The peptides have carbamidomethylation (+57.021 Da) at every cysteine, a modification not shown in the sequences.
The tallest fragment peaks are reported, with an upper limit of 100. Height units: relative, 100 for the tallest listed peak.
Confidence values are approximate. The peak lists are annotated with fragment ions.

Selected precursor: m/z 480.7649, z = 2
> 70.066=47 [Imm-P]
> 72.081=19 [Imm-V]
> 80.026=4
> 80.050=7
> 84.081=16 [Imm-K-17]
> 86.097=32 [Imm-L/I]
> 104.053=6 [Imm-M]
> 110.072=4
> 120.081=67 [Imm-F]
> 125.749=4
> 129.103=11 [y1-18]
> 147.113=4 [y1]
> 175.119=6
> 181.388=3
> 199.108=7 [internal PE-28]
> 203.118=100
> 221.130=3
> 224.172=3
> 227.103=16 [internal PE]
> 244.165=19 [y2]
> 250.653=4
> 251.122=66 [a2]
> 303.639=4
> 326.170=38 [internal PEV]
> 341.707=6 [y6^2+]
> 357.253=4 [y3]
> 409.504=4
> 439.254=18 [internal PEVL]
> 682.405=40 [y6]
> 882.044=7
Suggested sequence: FMPEVLPK - 95%
PTMs: none
Error: +0.2 ppm
Intensity explained: 73%
Cleavages seen: 4 of 7
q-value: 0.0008
Source protein: Ribulose-phosphate 3-epimerase protein with N-terminal transketolase domain (tktA, A0A060HR90)
Protein's organism: Nitrososphaera viennensis

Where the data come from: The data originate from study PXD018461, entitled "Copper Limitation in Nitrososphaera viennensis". The sample was taken from Nitrososphaera viennensis EN76. Sample details: strain: EN76; material: cells; treatment: copper limitation (TETA chelator); time: 13 days; extract: TRIzol protein extract. The sample was digested using trypsin. Mass spectrometer: Q Exactive Plus. Peaks come from MaxQuant's processed lists, in which most multiply charged fragments are given as 1+.